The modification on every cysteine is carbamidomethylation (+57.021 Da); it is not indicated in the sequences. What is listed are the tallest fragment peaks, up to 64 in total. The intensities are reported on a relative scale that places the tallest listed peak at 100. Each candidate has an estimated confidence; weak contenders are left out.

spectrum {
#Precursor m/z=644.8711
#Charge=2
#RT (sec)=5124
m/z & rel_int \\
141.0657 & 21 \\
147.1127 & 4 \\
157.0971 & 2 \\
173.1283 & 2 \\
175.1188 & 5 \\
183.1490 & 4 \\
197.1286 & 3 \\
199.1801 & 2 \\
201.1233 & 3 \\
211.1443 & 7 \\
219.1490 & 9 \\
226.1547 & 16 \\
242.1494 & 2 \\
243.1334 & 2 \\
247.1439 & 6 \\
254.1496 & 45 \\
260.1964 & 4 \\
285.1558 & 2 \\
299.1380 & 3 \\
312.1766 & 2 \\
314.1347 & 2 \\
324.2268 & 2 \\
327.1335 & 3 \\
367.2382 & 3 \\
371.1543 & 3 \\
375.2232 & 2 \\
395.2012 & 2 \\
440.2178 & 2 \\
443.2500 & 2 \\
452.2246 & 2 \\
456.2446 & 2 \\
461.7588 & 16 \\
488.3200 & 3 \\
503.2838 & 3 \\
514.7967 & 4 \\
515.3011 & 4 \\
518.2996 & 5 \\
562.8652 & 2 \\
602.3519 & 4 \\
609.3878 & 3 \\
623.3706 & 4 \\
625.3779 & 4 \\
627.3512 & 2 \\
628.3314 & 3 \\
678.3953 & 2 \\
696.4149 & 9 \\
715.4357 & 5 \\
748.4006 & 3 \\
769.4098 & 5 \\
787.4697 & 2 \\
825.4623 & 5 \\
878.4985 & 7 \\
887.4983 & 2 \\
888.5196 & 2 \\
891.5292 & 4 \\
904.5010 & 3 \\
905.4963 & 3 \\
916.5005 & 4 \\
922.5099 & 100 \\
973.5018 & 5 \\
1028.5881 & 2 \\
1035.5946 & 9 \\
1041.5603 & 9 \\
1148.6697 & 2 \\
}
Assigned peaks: 175.1188 is y1, 488.3200 is y4, 625.3779 is y5, 696.4149 is y6, 825.4623 is y7, 922.5099 is y8, 461.7588 is y8++, 1035.5946 is y9, 518.2996 is y9++, 1148.6697 is y10, 141.0657 is b1, 254.1496 is b2, 367.2382 is b3, 904.5010 is y8-H2O, 226.1547 is a2, 173.1283 is int(SL-CO), 183.1490 is int(LP-CO), 201.1233 is int(SL), 211.1443 is int(LP), 324.2268 is int(LLP)
Best match: (carb)-PLLPEAHSLIR 99%
Mods: carbamylation on the N-terminus
Elemental formula: C58H97N17O16
Monoisotopic mass: 1287.7299 Da
Precursor mass error: -1.8 ppm
Matched intensity: 65%
Bond coverage: 8 of 10
From protein: Gem-associated protein 2 (GEMIN2, O14893)
Protein's organism: Homo sapiens
Measured neutral mass: 1287.728 Da
Order not shown by the fragments: S8-I10

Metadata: This one is from Homo sapiens. Sample conditions: strain: NB4; material: cells; medium: RPMI-1640; method: label-free nanoLC-MS/MS, Q Exactive, Top10 HCD. The proteins were cleaved with trypsin. MS2 fragmentation method: HCD.